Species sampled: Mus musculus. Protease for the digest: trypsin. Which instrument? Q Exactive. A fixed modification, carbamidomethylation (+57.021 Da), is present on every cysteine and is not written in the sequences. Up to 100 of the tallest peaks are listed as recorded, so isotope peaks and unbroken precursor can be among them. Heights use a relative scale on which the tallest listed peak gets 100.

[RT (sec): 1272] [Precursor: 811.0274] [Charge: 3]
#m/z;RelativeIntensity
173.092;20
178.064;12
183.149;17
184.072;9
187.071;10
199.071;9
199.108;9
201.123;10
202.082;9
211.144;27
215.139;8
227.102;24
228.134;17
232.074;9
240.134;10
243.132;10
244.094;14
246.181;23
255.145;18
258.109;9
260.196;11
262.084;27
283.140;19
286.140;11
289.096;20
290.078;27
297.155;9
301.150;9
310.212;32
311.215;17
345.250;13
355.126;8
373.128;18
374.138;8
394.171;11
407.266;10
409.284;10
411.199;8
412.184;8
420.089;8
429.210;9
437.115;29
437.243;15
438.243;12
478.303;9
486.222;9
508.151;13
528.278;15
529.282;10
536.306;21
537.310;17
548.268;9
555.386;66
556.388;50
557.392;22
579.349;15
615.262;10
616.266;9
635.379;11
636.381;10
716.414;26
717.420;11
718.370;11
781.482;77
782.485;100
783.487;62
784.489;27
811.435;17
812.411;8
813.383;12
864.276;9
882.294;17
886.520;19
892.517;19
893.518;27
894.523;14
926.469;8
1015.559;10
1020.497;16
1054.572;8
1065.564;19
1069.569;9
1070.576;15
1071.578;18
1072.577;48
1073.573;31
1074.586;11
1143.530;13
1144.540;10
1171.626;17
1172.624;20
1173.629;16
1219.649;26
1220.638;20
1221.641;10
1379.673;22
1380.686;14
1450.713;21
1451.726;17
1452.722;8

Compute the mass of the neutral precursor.
Subtract 1.00728 from the m/z and multiply the result by 3: 2430.060 Da.

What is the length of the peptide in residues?
Its length is 22 residues.

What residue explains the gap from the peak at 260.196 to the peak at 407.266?
Taking the difference yields 147.070, in agreement with phenylalanine (F), residue mass 147.068.

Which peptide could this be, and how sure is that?
- CEM[+15.9949]ASTGEVACFGEGIHTAFLK (99%)

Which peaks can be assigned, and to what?
* 244.09 = internal-GEG
* 260.20 = y(2)
* 262.08 = a(2)
* 286.14 = internal-GEV
* 290.08 = b(2)
* 407.27 = y(3)
* 437.12 = b(3)
* 478.30 = y(4)
* 508.15 = b(4)
* 528.28 = y(10)-17(2+)
* 579.35 = y(5)
* 716.41 = y(6)
* 717.42 = y(6) isotope
* 864.28 = b(8)-18
* 882.29 = b(8)
* 886.52 = y(8)
* 1015.56 = y(9)
* 1054.57 = y(10)-18
* 1072.58 = y(10)
* 1073.57 = y(10) isotope
* 1074.59 = y(10) 2nd isotope
* 1219.65 = y(11)
* 1379.67 = y(12)
* 1380.69 = y(12) isotope
* 1450.71 = y(13)
* 1451.73 = y(13) isotope
* 1452.72 = y(13) 2nd isotope

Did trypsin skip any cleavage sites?
Zero missed sites.

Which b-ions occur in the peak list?
b2, b3, b4 and b8.

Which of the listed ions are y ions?
y2, y3, y4, y5, y6, y8, y9, y10, y11, y12 and y13.